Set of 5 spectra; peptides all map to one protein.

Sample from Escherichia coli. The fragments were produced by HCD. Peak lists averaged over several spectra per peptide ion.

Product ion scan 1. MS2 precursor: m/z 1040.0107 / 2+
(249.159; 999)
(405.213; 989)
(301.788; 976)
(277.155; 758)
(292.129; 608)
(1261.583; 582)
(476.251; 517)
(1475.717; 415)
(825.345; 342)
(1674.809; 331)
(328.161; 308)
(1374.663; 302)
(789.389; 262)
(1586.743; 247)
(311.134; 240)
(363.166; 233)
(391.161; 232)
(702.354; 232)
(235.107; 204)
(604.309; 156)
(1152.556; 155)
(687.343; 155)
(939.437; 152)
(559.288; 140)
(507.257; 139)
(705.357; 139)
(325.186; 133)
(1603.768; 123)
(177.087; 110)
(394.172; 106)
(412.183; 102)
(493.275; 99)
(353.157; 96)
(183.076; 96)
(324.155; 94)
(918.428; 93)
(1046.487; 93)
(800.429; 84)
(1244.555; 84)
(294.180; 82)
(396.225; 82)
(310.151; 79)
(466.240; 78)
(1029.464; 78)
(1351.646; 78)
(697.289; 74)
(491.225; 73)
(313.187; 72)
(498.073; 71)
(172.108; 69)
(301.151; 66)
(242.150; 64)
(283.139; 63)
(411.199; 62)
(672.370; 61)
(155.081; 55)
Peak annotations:
177.087 y2
324.155 y3
702.354 y6
789.389 y7
918.428 y8
1046.487 y9
1261.583 y11
1374.663 y12
1475.717 y13
1603.768 y14
1674.809 y15
277.155 b2
405.213 b3
476.251 b4
604.309 b5
705.357 b6
1029.464 y9-NH3
1244.555 y11-NH3
1586.743 y14-NH3
687.343 b6-H2O
800.429 b7-H2O
249.159 a2
235.107 internal-FS
242.150 internal-QL
283.139 internal-AQT-H2O
292.129 internal-YQ
301.151 internal-AQT
328.161 internal-QAQ
353.157 internal-SHQ
363.166 internal-YQA
466.240 internal-SHQL
491.225 internal-YQAQ
Plausible peptides:
1. LYQAQTLSQQESHQLFSA	99%

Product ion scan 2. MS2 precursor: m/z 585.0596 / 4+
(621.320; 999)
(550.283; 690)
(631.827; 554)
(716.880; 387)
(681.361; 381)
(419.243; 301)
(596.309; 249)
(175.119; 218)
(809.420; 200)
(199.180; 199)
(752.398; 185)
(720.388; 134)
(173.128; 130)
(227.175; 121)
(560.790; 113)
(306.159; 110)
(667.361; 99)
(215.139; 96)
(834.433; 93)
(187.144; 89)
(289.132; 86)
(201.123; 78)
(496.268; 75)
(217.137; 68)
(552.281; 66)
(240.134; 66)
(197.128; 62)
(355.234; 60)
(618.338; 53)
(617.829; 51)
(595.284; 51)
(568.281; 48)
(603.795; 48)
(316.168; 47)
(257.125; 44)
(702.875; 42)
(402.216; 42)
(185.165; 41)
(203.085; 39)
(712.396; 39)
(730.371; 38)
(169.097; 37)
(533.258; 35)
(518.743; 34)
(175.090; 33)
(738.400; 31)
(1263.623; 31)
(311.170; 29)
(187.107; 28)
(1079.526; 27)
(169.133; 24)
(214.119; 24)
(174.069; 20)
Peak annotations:
175.119 y1
306.159 y2
419.243 y3
550.283 y4
621.320 y5
720.388 y6
834.433 y7
227.175 b2
355.234 b3
712.396 b7
496.268 b10^2+
560.790 b11^2+
596.309 b12^2+
631.827 b13^2+
681.361 b14^2+
716.880 b15^2+
752.398 b16^2+
809.420 b17^2+
289.132 y2-NH3
402.216 y3-NH3
533.258 y4-NH3
552.281 b11-NH3^2+
199.180 a2
175.090 internal-AM-CO
203.085 internal-AM
214.119 internal-NV
257.125 internal-AAN
316.168 internal-AML
Plausible peptides:
1. LLQGKGDAAHEAAVAANVAMLMR	99%

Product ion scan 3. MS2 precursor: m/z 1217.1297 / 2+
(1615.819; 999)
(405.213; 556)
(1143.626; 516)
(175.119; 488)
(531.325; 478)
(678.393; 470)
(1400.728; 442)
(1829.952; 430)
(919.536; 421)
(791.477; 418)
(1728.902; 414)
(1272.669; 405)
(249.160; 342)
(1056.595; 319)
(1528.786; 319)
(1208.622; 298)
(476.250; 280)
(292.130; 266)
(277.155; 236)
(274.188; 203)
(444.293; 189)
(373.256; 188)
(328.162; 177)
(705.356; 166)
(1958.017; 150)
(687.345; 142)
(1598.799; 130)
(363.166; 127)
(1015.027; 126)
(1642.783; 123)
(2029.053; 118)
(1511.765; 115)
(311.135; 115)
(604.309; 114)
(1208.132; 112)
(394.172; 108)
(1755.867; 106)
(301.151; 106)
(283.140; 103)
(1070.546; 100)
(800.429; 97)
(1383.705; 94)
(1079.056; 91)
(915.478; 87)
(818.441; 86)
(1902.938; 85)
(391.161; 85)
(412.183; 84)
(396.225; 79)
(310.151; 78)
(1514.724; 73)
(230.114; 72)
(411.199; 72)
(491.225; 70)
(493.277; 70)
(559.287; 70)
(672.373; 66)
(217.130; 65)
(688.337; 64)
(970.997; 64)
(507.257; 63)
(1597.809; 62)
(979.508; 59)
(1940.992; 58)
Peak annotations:
175.119 y1
274.188 y2
373.256 y3
444.293 y4
531.325 y5
678.393 y6
791.477 y7
919.536 y8
1056.595 y9
1143.626 y10
1272.669 y11
1400.728 y12
1528.786 y13
1615.819 y14
1728.902 y15
1829.952 y16
915.478 y16^2+
1958.017 y17
979.508 y17^2+
2029.053 y18
1015.027 y18^2+
1079.056 y19^2+
277.155 b2
405.213 b3
476.250 b4
604.309 b5
705.356 b6
818.441 b7
1514.724 b13
1642.783 b14
1755.867 b15
1902.938 b16
1383.705 y12-NH3
1511.765 y13-NH3
1597.809 y14-H2O
1598.799 y14-NH3
1940.992 y17-NH3
970.997 y17-NH3^2+
1070.546 y19-NH3^2+
687.345 b6-H2O
800.429 b7-H2O
249.160 a2
1208.132 prec-H2O^2+
1208.622 prec-NH3^2+
230.114 internal-QT
283.140 internal-AQT-H2O
292.130 internal-YQ
301.151 internal-AQT
328.162 internal-QAQ
363.166 internal-YQA
491.225 internal-YQAQ
688.337 b6-H2O isotope
Plausible peptides:
1. LYQAQTLSQQESHQLFSAVVR	99%

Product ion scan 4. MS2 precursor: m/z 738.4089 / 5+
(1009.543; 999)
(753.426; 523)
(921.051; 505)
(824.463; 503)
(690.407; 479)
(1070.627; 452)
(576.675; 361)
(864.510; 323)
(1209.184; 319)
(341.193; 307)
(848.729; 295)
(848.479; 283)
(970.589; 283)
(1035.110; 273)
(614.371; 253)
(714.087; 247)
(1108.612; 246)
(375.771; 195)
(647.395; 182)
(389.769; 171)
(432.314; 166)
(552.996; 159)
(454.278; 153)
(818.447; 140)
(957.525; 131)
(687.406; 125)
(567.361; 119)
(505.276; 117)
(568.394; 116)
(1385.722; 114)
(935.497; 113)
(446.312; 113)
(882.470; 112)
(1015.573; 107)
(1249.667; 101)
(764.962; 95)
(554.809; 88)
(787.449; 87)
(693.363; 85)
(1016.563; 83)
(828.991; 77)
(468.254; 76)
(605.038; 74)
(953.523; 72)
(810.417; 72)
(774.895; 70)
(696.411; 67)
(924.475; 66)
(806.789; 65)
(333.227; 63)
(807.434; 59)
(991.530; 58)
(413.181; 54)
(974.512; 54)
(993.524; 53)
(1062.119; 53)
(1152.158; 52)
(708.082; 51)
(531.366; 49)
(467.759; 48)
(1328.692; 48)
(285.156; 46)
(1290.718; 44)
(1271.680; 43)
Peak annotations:
341.193 y3
454.278 y4
567.361 y5
696.411 y6
753.426 y7
824.463 y8
1009.543 y10
505.276 y10^2+
1108.612 y11
554.809 y11^2+
1271.680 y12
1328.692 y13
1385.722 y14
693.363 y14^2+
774.895 y15^2+
810.417 y16^2+
924.475 y18^2+
568.394 b5
333.227 b6^2+
389.769 b7^2+
446.312 b8^2+
531.366 b10^2+
764.962 b14^2+
828.991 b15^2+
552.996 b15^3+
864.510 b16^2+
576.675 b16^3+
921.051 b17^2+
614.371 b17^3+
970.589 b18^2+
647.395 b18^3+
1035.110 b19^2+
690.407 b19^3+
1070.627 b20^2+
714.087 b20^3+
1152.158 b21^2+
787.449 b22^3+
1209.184 b23^2+
1290.718 b24^2+
807.434 y8-NH3
935.497 y9-NH3
467.759 y9-H2O^2+
468.254 y9-NH3^2+
991.530 y10-H2O
1062.119 b20-NH3^2+
285.156 internal-VGQ
Plausible peptides:
1. LRGKLPIIGIC(cam)LGHQAIVEAYGGYVGQAGEILHGK	99%

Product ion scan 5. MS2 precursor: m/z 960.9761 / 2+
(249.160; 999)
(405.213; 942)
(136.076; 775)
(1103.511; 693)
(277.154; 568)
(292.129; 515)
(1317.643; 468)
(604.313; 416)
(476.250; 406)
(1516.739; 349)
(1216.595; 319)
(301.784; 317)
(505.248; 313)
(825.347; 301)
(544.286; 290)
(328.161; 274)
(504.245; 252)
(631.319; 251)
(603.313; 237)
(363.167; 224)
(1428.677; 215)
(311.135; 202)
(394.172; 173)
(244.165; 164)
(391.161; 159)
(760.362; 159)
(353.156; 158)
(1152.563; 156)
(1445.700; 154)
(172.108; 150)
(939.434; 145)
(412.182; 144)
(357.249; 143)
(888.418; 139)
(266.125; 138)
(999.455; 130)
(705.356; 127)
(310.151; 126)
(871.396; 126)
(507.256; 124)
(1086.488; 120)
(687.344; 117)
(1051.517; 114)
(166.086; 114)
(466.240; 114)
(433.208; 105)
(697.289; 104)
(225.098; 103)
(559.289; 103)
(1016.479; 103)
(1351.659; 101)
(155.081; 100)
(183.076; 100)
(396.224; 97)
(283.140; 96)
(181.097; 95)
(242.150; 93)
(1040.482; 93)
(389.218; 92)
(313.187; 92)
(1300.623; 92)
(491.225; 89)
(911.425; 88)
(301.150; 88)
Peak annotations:
166.086 y1
544.286 y4
631.319 y5
760.362 y6
888.418 y7
1016.479 y8
1103.511 y9
1216.595 y10
1317.643 y11
1445.700 y12
1516.739 y13
277.154 b2
405.213 b3
476.250 b4
604.313 b5
705.356 b6
389.218 y3-H2O
871.396 y7-NH3
999.455 y8-NH3
1086.488 y9-NH3
1300.623 y11-NH3
1428.677 y12-NH3
687.344 b6-H2O
249.160 a2
225.098 internal-SH
242.150 internal-QL
266.125 internal-HQ
283.140 internal-AQT-H2O
292.129 internal-YQ
301.150 internal-AQT
328.161 internal-QAQ
353.156 internal-SHQ
363.167 internal-YQA
466.240 internal-SHQL
491.225 internal-YQAQ
136.076 Y immonium
Plausible peptides:
1. LYQAQTLSQQESHQLF	99%

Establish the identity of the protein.
Bifunctional protein TrpGD (trpGD, P00904).

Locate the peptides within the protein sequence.
LRGKLPIIGICLGHQAIVEAYGGYVGQAGEILHGK (74-108), LYQAQTLSQQESHQLF (207-222), LYQAQTLSQQESHQLFSA (207-224), LYQAQTLSQQESHQLFSAVVR (207-227), LLQGKGDAAHEAAVAANVAMLMR (475-497).

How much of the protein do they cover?
That is 79 of 531 residues, so 15%.